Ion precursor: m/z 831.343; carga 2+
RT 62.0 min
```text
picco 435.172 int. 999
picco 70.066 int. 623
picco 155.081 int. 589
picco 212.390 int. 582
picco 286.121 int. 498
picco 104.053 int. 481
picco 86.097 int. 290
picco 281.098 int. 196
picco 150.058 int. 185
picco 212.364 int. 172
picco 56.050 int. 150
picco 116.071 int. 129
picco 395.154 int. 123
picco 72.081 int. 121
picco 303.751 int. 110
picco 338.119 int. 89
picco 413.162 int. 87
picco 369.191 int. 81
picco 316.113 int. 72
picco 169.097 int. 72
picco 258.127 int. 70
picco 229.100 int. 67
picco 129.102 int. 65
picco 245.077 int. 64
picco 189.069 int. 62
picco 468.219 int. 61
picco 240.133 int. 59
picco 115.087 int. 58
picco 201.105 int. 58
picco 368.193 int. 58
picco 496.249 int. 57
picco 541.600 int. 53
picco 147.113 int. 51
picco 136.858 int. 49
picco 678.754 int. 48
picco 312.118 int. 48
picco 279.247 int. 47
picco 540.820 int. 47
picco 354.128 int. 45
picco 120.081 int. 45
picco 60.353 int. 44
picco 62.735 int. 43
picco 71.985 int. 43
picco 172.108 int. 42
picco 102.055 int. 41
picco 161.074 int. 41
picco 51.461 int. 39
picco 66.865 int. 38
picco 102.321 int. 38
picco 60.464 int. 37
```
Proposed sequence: EDAPMPAAGAQGMPGMM [90%]
PTMs: none
Molecular formula: C67H108N18O23S4
Explained intensity: 63%
Cleavages seen: 7 of 16
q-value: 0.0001
Protein: Chaperonin GroEL (groEL, A0A3F3GZF0)
Residues: 524-540
Organism: Fructobacillus tropaeoli
Stretches of unproven order: E1-D2, M5-M13
Fragment assignments: 70.066 is imm(P); 102.055 is a1; 104.053 is imm(M); 150.058 is y1; 155.081 is internal PG; 161.074 is internal GM-CO; 169.097 is internal AP; 189.069 is internal GM; 201.105 is internal PM-CO; 229.100 is internal PM; 240.133 is internal PAA; 245.077 is b2; 281.098 is y2; 286.121 is internal GMP; 316.113 is b3; 338.119 is y3; 368.193 is internal PAAGA; 395.154 is b4-H2O; 413.162 is b4; 435.172 is y4; 496.249 is internal PAAGAQ

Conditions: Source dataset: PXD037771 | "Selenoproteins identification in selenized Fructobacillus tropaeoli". Species sampled: Fructobacillus tropaeoli. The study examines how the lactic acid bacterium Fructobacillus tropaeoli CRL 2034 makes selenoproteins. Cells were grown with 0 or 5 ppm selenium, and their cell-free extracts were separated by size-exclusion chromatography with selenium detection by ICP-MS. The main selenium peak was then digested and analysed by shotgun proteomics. Sample conditions: strain: CRL 2034; material: cell-free extract; medium: MRSf; time: 24 h growth; extract: size-exclusion chromatography selenium peak fraction, trypsin digest. Digested with trypsin. Instrument: Q Exactive HF; fragmentation: HCD.